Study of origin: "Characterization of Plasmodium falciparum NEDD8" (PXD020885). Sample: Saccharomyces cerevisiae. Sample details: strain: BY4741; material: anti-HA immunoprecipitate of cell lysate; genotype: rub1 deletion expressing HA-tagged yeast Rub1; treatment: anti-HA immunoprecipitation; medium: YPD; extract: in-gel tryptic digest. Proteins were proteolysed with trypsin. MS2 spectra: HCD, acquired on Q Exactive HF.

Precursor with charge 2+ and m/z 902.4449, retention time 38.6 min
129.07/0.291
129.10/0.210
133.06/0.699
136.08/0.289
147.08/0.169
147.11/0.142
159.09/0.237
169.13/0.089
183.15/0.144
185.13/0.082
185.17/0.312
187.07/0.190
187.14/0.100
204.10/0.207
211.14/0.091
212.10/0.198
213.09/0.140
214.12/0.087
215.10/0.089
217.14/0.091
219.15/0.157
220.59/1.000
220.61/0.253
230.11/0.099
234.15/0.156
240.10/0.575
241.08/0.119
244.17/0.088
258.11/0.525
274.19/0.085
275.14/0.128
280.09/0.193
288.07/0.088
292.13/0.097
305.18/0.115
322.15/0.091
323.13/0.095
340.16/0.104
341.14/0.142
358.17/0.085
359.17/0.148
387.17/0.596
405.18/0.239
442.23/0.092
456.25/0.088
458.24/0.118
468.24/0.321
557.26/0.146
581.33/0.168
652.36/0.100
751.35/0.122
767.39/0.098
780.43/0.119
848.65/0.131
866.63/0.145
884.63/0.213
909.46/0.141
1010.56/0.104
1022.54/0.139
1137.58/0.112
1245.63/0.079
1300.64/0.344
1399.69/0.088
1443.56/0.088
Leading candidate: EQFVYDLEQALYASK (firm, 99%)
Mods: none
Chemical formula: C83H122N18O27
Share of listed intensity explained: 39%
Source protein: 6-phosphogluconate dehydrogenase, decarboxylating 2 (GND2, P53319)
Position in protein: 319-333
Organism: Saccharomyces cerevisiae
Measured neutral mass: 1802.875 Da
Stretches of unproven order: E1-Q2
Marked peaks: 387.17 = b3-H2O; 240.10 = b2-H2O; 258.11 = b2; 1300.64 = y11; 468.24 = y4; 136.08 = immonium Y; 405.18 = b3; 129.10 = y1-H2O; 581.33 = y5; 234.15 = y2; 147.11 = y1; 909.46 = y8; 1022.54 = y9; 241.08 = b2-NH3; 780.43 = y7; 305.18 = y3; 1137.58 = y10; 652.36 = y6; 230.11 = a2; 442.23 = int. LEQA; 1399.69 = y12